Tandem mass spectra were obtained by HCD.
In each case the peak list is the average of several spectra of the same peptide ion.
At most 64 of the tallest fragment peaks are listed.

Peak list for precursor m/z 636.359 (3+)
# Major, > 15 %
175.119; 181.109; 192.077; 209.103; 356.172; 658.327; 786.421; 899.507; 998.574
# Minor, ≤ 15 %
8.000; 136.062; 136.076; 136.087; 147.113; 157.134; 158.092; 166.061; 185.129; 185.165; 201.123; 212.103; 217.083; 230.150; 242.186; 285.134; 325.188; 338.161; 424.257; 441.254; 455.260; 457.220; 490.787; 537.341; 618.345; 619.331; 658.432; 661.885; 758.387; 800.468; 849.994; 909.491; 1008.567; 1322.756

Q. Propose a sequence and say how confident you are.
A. {"AHFTKPNIVIKPNANSR": "99%"}

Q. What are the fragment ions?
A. y1-NH3 158.092 | y1 175.119 | a2 181.109 | b2 209.103 | internal PN 212.103 | internal TK 230.150 | internal IK 242.186 | internal HF 285.134 | internal PNI 325.188 | b3-H2O 338.161 | b3 356.172 | internal PNIV 424.257 | y8-H2O 2+ 441.254 | b4 457.220 | y9-H2O 2+ 490.787 | internal PNIVI 537.341 | y6 658.327 | y12 2+ 661.885 | y7 786.421 | y15 2+ 849.994 | y8 899.507 | b8 909.491 | y9 998.574 | b9 1008.567 | y12 1322.756

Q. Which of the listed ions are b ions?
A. b2, b3, b4, b8 and b9.

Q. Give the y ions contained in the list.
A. y1, y6, y7, y8, y9, y12 and y15.